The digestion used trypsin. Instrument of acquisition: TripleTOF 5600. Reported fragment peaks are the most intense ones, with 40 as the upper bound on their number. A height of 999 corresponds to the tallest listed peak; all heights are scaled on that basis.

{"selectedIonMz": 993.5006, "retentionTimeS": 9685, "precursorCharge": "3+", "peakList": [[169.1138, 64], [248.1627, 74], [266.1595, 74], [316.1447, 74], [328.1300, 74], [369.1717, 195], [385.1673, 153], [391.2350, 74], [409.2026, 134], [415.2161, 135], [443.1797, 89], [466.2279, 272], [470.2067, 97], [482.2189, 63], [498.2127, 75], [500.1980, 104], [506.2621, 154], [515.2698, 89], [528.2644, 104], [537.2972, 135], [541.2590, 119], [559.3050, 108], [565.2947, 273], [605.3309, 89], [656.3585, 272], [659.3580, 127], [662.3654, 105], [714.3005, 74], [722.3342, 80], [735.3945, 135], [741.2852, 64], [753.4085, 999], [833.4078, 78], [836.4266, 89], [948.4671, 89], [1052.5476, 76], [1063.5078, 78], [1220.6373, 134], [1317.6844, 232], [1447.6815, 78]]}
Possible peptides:
1. LSDVLSGYIDPDDGITPPAAEVPPPVDTK (90%)
Modifications: none | Elemental formula: C133H208N30O47 | Calculated mass: 2977.4808 Da | Error: -0.3 ppm | Intensity explained: 63% | Bond coverage: 11 of 28 | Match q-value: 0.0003 | Observed mass: 2977.480 Da
Peak assignments: 248.1627: y2, 559.3050: y5, 656.3585: y6, 753.4085: y7, 1052.5476: y10, 1220.6373: y12, 1317.6844: y13, 659.3580: y13++, 316.1447: b3, 415.2161: b4, 1063.5078: b10, 1447.6815: b14, 735.3945: y7-H2O, 369.1717: int. PAAE, 409.2026: int. PPVD, 466.2279: int. PPAAE, 498.2127: int. PDDGI, 565.2947: int. PPAAEV